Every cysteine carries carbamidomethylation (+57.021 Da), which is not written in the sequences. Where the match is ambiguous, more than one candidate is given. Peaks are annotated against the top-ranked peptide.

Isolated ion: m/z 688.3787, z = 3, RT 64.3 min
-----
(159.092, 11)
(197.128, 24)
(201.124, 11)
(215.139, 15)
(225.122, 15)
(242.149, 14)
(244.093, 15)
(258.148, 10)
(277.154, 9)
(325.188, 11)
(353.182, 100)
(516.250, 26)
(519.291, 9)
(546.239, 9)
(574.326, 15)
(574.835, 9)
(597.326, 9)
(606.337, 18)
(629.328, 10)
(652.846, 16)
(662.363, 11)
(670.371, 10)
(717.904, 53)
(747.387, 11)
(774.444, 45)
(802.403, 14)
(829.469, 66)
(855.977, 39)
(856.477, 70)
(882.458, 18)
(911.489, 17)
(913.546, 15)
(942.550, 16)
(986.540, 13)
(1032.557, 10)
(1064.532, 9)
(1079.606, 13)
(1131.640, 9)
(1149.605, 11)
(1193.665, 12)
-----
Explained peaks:
  829.469 y7
  942.550 y8 +L
  1079.606 y9 +H
  1193.665 y10 +N
  597.326 y10++
  717.904 y12++ +LQ
  774.444 y13++ +L
  855.977 y14++ +Y
  225.122 b2 +(pyro)-QL
  353.182 b3 +Q
  516.250 b4 +Y
  629.328 b5 +L
  258.148 y2-H2O
  652.846 y11-NH3++
  911.489 y15-NH3++
  197.128 a2
  325.188 a3
  215.139 internal TL
  242.149 internal LQ
  277.154 internal YL
  856.477 y14++ iso1
Candidates, best first:
* (pyro)-QLQYLLQNHLPTLLEEK, very high, 99%
Modifications: cyclisation to pyroglutamate on the N-terminus
Elemental formula: C95H151N23O28
Mass error: +2.1 ppm
Cleavages seen: 8 of 16
Protein: Kinesin-like protein KIF16B (KIF16B, Q96L93)
Protein's organism: Homo sapiens
Measured neutral mass: 2062.114 Da

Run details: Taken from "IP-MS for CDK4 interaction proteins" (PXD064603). Species sampled: Homo sapiens. HEK-293T cells transfected with Flag-CDK4 or Flag empty vector for 48 h, NP-40 lysis, Flag M2-agarose immunoprecipitation, SDS-PAGE, in-gel digestion; Orbitrap Fusion Lumos LC-MS/MS. Sample conditions: strain: HEK-293T; material: cells; genotype: Flag empty vector; treatment: anti-Flag immunoprecipitation; time: 48 h after transfection; extract: Flag M2-agarose pull-down, SDS-PAGE. The peptides result from digestion with trypsin. Setup: Orbitrap Fusion Lumos, HCD.